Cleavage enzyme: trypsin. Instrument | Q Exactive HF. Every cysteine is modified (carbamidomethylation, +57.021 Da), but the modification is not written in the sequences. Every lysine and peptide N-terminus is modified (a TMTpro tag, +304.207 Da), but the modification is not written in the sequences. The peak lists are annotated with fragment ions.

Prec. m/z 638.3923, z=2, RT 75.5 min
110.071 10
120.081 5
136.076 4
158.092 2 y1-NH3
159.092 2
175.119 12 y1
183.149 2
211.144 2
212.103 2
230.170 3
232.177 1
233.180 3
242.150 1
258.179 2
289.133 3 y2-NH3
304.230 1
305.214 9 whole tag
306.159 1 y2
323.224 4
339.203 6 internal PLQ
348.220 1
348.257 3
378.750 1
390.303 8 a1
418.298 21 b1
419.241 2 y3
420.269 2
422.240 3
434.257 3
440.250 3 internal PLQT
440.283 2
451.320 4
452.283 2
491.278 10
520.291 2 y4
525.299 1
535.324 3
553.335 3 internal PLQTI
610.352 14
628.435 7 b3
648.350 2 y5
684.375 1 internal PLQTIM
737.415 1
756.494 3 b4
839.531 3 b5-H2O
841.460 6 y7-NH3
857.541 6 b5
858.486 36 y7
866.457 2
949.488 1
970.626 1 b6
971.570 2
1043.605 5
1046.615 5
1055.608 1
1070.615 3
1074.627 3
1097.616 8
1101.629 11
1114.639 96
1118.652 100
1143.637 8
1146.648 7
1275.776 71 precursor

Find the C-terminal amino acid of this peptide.
R = arginine.

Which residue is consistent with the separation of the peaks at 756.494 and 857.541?
The distance between the peaks is 101.047, which fits the residue mass of threonine (T), 101.048.

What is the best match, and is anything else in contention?
LPLQTIMR
Probability correct: 99%